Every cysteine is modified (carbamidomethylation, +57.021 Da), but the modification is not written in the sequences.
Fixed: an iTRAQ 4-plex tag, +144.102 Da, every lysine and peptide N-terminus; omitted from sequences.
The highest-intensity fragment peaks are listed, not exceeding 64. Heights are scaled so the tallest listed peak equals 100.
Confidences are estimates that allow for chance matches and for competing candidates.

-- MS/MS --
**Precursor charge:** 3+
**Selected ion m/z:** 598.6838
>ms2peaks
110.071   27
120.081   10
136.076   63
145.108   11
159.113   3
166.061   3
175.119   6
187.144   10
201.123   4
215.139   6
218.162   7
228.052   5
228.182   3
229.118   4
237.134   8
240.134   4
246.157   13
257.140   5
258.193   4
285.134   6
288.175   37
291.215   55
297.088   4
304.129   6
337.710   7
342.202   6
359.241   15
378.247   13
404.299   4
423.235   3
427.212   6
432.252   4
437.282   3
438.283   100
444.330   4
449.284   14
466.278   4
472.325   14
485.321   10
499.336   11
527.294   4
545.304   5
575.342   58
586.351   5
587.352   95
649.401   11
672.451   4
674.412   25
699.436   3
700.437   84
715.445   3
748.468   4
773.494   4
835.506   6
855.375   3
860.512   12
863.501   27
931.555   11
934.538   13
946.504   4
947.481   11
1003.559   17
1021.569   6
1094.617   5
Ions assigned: 291.215 = y1 +K, 438.283 = y2 +F, 575.342 = y3 +H, 288.175 = y3 2+, 674.412 = y4 +V, 337.710 = y4 2+, 860.512 = y6 +SV, 931.555 = y7 +A, 466.278 = y7 2+, 1094.617 = y8 +Y, 246.157 = b1 +T, 359.241 = b2 +I, 472.325 = b3 +L, 587.352 = b4 +D, 700.437 = b5 +L, 863.501 = b6 +Y, 934.538 = b7 +A, 1021.569 = b8 +S, 1003.559 = b8-H2O, 218.162 = a1, 444.330 = a3, 835.506 = a6, 201.123 = internal-LD-CO, 229.118 = internal-LD, 237.134 = internal-VH, 257.140 = internal-HF-CO, 285.134 = internal-HF, 342.202 = internal-ILD, 423.235 = internal-SVVH, 110.071 = Imm-H, 120.081 = Imm-F, 136.076 = Imm-Y, 145.108 = intact tag
Peptide matches: {"TILDLYASVVHFK": "almost certain"}
Monoisotopic mass: 1793.0331 Da
Explained intensity: 81%
Backbone bonds with an ion: 12 of 12
Organism: Mus musculus
Observed mass: 1793.030 Da

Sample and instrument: Species of origin: Mus musculus. Recorded for this sample: material: sperm; itraq mix: Cmtm4 knockout and wild type. Peptides were generated by digestion with trypsin. Recorded on Q Exactive.